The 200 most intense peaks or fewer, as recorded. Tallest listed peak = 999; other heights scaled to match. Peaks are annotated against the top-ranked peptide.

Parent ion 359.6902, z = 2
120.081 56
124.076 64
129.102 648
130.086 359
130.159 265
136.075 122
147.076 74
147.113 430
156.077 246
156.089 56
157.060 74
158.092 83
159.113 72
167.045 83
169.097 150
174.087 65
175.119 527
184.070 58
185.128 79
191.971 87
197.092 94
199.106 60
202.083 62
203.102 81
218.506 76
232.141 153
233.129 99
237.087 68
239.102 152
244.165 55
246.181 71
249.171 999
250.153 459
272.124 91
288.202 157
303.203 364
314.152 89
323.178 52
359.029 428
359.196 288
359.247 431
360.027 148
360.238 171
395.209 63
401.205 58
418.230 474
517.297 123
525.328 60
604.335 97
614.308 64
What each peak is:
147.113: y1+ +K
246.181: y2+ +V
303.203: y3+ +G
418.230: y4+ +D
517.297: y5+ +V
604.335: y6+ +S
202.083: b2+ +NS
129.102: y1-H2O+
130.086: y1-NH3+
401.205: y4-NH3+
184.070: b2-H2O+
174.087: a2+
272.124: internal VDG
Ranked matches: {"NSVDGVK": "99%"}
Modifications: none | Formula: C29H51N9O12 | Mass error: +0.2 ppm | Order not shown by the fragments: none

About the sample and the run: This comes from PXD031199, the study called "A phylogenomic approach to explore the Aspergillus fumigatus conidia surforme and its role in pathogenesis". Experimental condition: material: conidial surface peptides (trypsin shaving); medium: potato dextrose agar. The digestion used trypsin. Instrument for these spectra: Q Exactive HF.